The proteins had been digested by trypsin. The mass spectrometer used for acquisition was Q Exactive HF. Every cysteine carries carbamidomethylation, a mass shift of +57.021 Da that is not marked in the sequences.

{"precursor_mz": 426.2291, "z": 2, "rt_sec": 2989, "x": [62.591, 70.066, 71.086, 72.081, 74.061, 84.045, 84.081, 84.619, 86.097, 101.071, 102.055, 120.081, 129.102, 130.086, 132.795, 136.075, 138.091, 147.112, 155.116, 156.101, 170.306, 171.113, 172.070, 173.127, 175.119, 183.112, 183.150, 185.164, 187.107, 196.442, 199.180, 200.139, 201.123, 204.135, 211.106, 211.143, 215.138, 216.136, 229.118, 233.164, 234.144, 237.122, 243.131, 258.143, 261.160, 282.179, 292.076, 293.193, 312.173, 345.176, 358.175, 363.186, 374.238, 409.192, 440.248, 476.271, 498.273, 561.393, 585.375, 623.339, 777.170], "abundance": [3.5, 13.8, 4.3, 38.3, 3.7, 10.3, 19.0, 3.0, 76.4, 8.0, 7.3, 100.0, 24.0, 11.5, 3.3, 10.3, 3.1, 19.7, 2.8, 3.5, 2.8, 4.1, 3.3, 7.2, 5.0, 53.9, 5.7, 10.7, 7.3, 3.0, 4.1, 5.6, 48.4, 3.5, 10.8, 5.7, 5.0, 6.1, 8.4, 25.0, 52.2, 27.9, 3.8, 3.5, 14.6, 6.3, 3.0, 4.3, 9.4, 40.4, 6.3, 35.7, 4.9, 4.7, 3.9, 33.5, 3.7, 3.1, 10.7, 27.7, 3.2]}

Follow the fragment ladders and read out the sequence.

The precursor is at m/z 426.2291, its charge is 2+, and its neutral mass is 850.444 Da.

y ions: C-terminus first, starting mass water plus a proton (19.018):
y1 147.112: +128.094 = K
y2 234.144: +87.032 = S
y3 363.186: +129.042 = E
y4 476.271: +113.085 = L/I
y5 623.339: +147.068 = F
Intact peptide (MH+) less the final y ion: 228.11 = a gap consistent with D + L/I, or E + V, or M + P

Combined: <gap 228.11>FLESK. These steps give only the mass of each gap. L stands for leucine or isoleucine, which have the same mass.

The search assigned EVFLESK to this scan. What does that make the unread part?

228.11 = EV (calculated 228.111)
The peptide's calculated mass is 850.444 Da.

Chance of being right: 0.99
Fragment ions: 147.112 [y1 +K]; 234.144 [y2 +S]; 363.186 [y3 +E]; 476.271 [y4 +L]; 623.339 [y5 +F]; 312.173 [y5++]; 229.118 [b2 +EV]; 129.102 [y1-H2O]; 130.086 [y1-NH3]; 216.136 [y2-H2O]; 345.176 [y3-H2O]; 211.106 [b2-H2O]; 358.175 [b3-H2O]; 102.055 [a1]; 201.123 [a2]; 215.138 [internal LE-CO]; 233.164 [internal FL-CO]; 243.131 [internal LE]; 261.160 [internal FL]; 72.081 [imm V]; 84.045 [imm E-H2O]; 84.081 [imm K-NH3]; 86.097 [imm L/I]; 120.081 [imm F]